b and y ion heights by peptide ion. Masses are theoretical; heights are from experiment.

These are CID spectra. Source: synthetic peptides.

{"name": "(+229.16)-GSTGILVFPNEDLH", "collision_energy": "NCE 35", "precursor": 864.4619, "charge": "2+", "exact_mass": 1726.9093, "ms2": [[269.161, 5, "y2"], [374.224, 2, "b2"], [384.188, 5, "y3"], [475.271, 2, "b3"], [513.230, 4, "y4"], [532.293, 7, "b4"], [542.277, 4, "y9²⁺"], [598.819, 1, "y10²⁺"], [627.273, 7, "y5"], [645.377, 31, "b5"], [677.854, 4, "y12²⁺"], [721.370, 1, "y13²⁺"], [724.326, 78, "y6"], [758.461, 91, "b6"], [857.529, 18, "b7"], [871.394, 12, "y7"], [970.463, 10, "y8"], [1004.598, 100, "b8"], [1083.547, 11, "y9"], [1196.631, 1, "y10"], [1215.693, 6, "b10"], [1253.652, 4, "y11"], [1344.736, 8, "b11"], [1354.700, 2, "y12"], [1441.732, 1, "y13"], [1459.763, 21, "b12"], [1572.847, 40, "b13"]]}

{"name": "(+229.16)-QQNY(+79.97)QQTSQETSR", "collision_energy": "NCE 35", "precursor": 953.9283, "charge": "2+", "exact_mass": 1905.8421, "ms2": [[358.229, 19, "b1"], [363.199, 4, "y3"], [468.723, 2, "y8²⁺"], [486.287, 15, "b2"], [492.241, 2, "y4"], [600.330, 8, "b3"], [620.300, 6, "y5"], [707.332, 23, "y6"], [775.318, 2, "y12²⁺"], [808.380, 20, "y7"], [843.360, 19, "b4"], [936.438, 100, "y8"], [971.419, 14, "b5"], [1064.497, 4, "y9"], [1099.477, 9, "b6"], [1200.525, 6, "b7"], [1287.557, 8, "b8"], [1307.526, 3, "y10"], [1415.615, 3, "b9"], [1421.569, 4, "y11"], [1544.658, 4, "b10"]]}

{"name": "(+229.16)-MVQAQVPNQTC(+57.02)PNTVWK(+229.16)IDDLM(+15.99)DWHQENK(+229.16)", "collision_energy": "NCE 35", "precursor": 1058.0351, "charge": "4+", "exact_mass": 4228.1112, "ms2": [[361.211, 4, "b1"], [376.276, 7, "y1"], [442.743, 5, "y5²⁺"], [460.279, 6, "b2"], [490.319, 9, "y2"], [535.783, 11, "y6²⁺"], [559.258, 1, "y11³⁺"], [588.338, 14, "b3"], [593.296, 2, "y7²⁺"], [619.361, 12, "y3"], [659.375, 11, "b4"], [666.814, 2, "y8²⁺"], [716.038, 1, "y13³⁺"], [723.356, 11, "y9²⁺"], [747.420, 22, "y4"], [778.065, 4, "y14³⁺"], [780.869, 10, "y10²⁺"], [787.433, 54, "b5"], [811.088, 4, "y15³⁺"], [838.383, 4, "y11²⁺"], [844.770, 4, "y16³⁺"], [882.784, 4, "y17³⁺"], [884.479, 17, "y5"], [886.502, 100, "b6"], [894.925, 9, "y12²⁺"], [915.135, 26, "y18³⁺"], [968.479, 10, "y19³⁺"], [983.555, 58, "b7"], [1002.161, 7, "y20³⁺"], [1070.558, 15, "y6"], [1073.554, 5, "y13²⁺"], [1082.862, 5, "y22³⁺"], [1097.598, 7, "b8"], [1115.213, 54, "y23³⁺"], [1148.236, 10, "y24³⁺"], [1161.573, 9, "b25³⁺"], [1166.594, 17, "y14²⁺"], [1185.585, 7, "y7"], [1190.922, 1, "y25³⁺"], [1204.260, 9, "b26³⁺"], [1214.601, 4, "y26³⁺"], [1216.128, 6, "y15²⁺"], [1221.145, 6, "b17²⁺"], [1225.656, 7, "b9"], [1247.274, 9, "b27³⁺"], [1257.287, 5, "y27³⁺"], [1266.651, 6, "y16²⁺"], [1277.687, 4, "b18²⁺"], [1285.288, 2, "b28³⁺"], [1290.310, 5, "y28³⁺"], [1323.673, 5, "y17²⁺"], [1326.704, 6, "b10"], [1332.620, 4, "y8"], [1335.201, 10, "b19²⁺"], [1372.199, 41, "y18²⁺"], [1392.714, 16, "b20²⁺"], [1445.704, 5, "y9"], [1449.256, 2, "b21²⁺"], [1452.215, 12, "y19²⁺"], [1486.734, 7, "b11"], [1502.739, 10, "y20²⁺"], [1522.774, 2, "b22²⁺"], [1560.731, 4, "y10"], [1580.287, 11, "b23²⁺"], [1623.789, 2, "y22²⁺"], [1672.316, 16, "y23²⁺"], [1673.327, 16, "b24²⁺"], [1675.758, 2, "y11"]]}

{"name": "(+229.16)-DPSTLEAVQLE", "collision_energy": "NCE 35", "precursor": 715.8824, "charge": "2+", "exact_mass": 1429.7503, "ms2": [[261.145, 12, "y2"], [345.197, 32, "b1"], [389.203, 14, "y3"], [488.271, 5, "y4"], [529.282, 11, "b3"], [559.309, 7, "y5"], [630.330, 9, "b4"], [688.351, 100, "y6"], [743.414, 12, "b5"], [801.435, 4, "y7"], [872.456, 16, "b6"], [902.483, 4, "y8"], [943.493, 23, "b7"], [1042.562, 54, "b8"], [1086.568, 19, "y10"], [1170.620, 26, "b9"]]}

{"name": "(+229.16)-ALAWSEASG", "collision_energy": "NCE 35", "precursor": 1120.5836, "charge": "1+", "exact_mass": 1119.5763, "ms2": [[414.291, 27, "b2"], [485.328, 48, "b3"], [636.262, 1, "y6"], [671.408, 49, "b4"], [758.440, 36, "b5"], [820.384, 2, "y8"], [887.482, 96, "b6"], [958.520, 100, "b7"], [1045.552, 96, "b8"]]}

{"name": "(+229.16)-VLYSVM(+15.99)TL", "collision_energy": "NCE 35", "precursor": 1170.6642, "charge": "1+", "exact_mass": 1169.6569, "ms2": [[329.239, 4, "b1"], [442.323, 28, "b2"], [566.285, 1, "y5"], [605.386, 54, "b3"], [692.418, 57, "b4"], [729.349, 1, "y6"], [791.486, 100, "b5"], [842.433, 10, "y7"], [938.522, 59, "b6"], [1039.570, 68, "b7"]]}

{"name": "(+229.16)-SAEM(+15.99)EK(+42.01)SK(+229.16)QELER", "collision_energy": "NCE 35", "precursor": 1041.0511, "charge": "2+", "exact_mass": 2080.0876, "ms2": [[304.162, 3, "y2"], [317.202, 6, "b1"], [388.239, 12, "b2"], [417.246, 37, "y3"], [482.236, 1, "b6²⁺"], [516.306, 3, "y6²⁺"], [517.282, 50, "b3"], [546.288, 17, "y4"], [559.822, 2, "y7²⁺"], [644.875, 26, "y8²⁺"], [664.317, 9, "b4"], [674.347, 23, "y5"], [704.381, 2, "b8²⁺"], [709.396, 7, "y9²⁺"], [768.411, 5, "b9²⁺"], [782.914, 37, "y10²⁺"], [793.360, 45, "b5"], [832.932, 8, "b10²⁺"], [847.435, 9, "y11²⁺"], [882.954, 12, "y12²⁺"], [889.474, 10, "b11²⁺"], [953.995, 57, "b12²⁺"], [963.465, 100, "b6"], [1031.605, 57, "y6"], [1050.497, 5, "b7"], [1118.637, 44, "y7"], [1288.742, 81, "y8"], [1407.755, 12, "b8"], [1417.785, 22, "y9"], [1535.814, 8, "b9"], [1564.820, 17, "y10"], [1664.857, 20, "b10"], [1693.863, 5, "y11"], [1764.900, 3, "y12"], [1777.941, 5, "b11"], [1906.983, 39, "b12"]]}

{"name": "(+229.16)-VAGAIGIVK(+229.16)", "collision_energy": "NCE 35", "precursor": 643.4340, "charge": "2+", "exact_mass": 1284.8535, "ms2": [[329.239, 35, "b1"], [376.276, 79, "y1"], [400.276, 27, "b2"], [415.289, 2, "y6²⁺"], [443.800, 14, "y7²⁺"], [457.297, 26, "b3"], [475.344, 56, "y2"], [528.334, 100, "b4"], [588.428, 16, "y3"], [645.450, 3, "y4"], [698.440, 30, "b6"], [758.534, 40, "y5"], [811.524, 40, "b7"], [829.571, 15, "y6"], [886.592, 62, "y7"], [910.592, 38, "b8"], [957.629, 74, "y8"]]}

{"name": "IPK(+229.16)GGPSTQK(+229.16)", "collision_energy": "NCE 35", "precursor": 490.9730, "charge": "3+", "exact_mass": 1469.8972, "ms2": [[252.671, 2, "y2²⁺"], [303.195, 4, "y3²⁺"], [313.215, 4, "b4²⁺"], [341.726, 7, "b5²⁺"], [376.276, 100, "y1"], [390.252, 9, "b6²⁺"], [395.237, 67, "y5²⁺"], [423.748, 9, "y6²⁺"], [433.768, 18, "b7²⁺"], [452.258, 7, "y7²⁺"], [484.292, 42, "b8²⁺"], [504.334, 47, "y2"], [548.322, 16, "b9²⁺"], [568.402, 13, "b3"], [605.382, 49, "y3"], [625.423, 9, "b4"], [630.887, 38, "y8²⁺"], [679.414, 16, "y9²⁺"], [682.445, 44, "b5"], [692.414, 20, "y4"], [789.467, 16, "y5"]]}

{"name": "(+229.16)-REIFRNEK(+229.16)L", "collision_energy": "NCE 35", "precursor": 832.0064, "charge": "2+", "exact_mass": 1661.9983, "ms2": [[366.726, 3, "y4²⁺"], [386.271, 8, "b1"], [489.360, 14, "y2"], [515.314, 3, "b2"], [587.830, 8, "b7²⁺"], [618.402, 3, "y3"], [732.445, 11, "y4"], [766.459, 43, "b8²⁺"], [775.466, 100, "b4"], [888.546, 3, "y5"], [931.568, 3, "b5"], [1035.615, 3, "y6"], [1045.610, 8, "b6"], [1148.699, 8, "y7"], [1174.653, 5, "b7"], [1277.741, 8, "y8"]]}

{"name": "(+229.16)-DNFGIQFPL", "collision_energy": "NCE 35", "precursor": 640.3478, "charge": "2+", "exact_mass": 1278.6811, "ms2": [[229.155, 42, "y2"], [376.223, 23, "y3"], [459.240, 1, "b2"], [504.282, 7, "y4"], [606.308, 1, "b3"], [617.366, 7, "y5"], [663.330, 2, "b4"], [674.387, 1, "y6"], [776.414, 14, "b5"], [904.473, 47, "b6"], [1051.541, 100, "b7"]]}

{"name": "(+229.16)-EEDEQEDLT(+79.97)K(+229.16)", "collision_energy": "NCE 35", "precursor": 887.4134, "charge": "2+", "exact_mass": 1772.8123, "ms2": [[359.213, 6, "b1"], [376.276, 42, "y1"], [488.255, 14, "b2"], [557.290, 3, "y2"], [603.282, 66, "b3"], [670.374, 23, "y3"], [732.325, 21, "b4"], [785.401, 9, "y4"], [860.383, 11, "b5"], [914.443, 2, "y5"], [989.426, 16, "b6"], [1104.453, 100, "b7"], [1171.545, 11, "y7"], [1217.537, 19, "b8"], [1286.571, 4, "y8"], [1398.551, 1, "b9"], [1415.614, 2, "y9"]]}

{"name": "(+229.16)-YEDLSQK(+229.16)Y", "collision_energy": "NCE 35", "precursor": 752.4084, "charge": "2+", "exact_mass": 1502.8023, "ms2": [[393.234, 10, "b1"], [522.276, 20, "b2"], [539.339, 15, "y2"], [637.303, 100, "b3"], [661.871, 51, "b7²⁺"], [667.398, 7, "y3"], [754.430, 12, "y4"], [837.419, 8, "b5"], [867.514, 78, "y5"], [965.478, 11, "b6"], [982.541, 25, "y6"], [1111.583, 15, "y7"]]}